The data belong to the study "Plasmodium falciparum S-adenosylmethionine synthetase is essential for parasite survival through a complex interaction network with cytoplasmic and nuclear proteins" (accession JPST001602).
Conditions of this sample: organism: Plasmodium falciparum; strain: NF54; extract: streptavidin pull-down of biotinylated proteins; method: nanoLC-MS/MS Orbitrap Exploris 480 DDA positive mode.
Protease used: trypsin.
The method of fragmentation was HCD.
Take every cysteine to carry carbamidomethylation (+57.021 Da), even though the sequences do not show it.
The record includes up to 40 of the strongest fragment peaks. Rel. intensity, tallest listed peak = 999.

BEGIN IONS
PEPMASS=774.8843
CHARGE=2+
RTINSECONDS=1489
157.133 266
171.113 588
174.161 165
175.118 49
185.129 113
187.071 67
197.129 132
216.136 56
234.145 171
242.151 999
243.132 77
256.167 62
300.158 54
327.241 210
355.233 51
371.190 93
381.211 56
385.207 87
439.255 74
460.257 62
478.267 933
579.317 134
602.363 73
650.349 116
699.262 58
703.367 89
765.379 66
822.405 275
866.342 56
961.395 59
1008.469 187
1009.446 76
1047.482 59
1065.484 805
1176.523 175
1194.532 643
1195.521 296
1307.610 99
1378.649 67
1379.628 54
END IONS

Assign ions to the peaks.
* 234.145 = y2
* 381.211 = y3
* 478.267 = y4
* 579.317 = y5
* 650.349 = y6
* 765.379 = y7
* 822.405 = y8
* 1008.469 = y10
* 1065.484 = y11
* 1194.532 = y12
* 1307.610 = y13
* 1378.649 = y14
* 171.113 = b2
* 242.151 = b3
* 355.233 = b4
* 216.136 = y2-H2O
* 460.257 = y4-H2O
* 1047.482 = y11-H2O
* 1176.523 = y12-H2O
* 327.241 = a4
* 157.133 = internal AI-CO
* 185.129 = internal AI
* 187.071 = internal EG
* 243.132 = internal IE
* 256.167 = internal AAI
* 300.158 = internal IEG
* 371.190 = internal AIEG
* 385.207 = internal AAIE

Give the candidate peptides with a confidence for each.
VAAIEGGEGDATPFSK (confidence 99%)

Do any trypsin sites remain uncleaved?
Missed cleavages: none.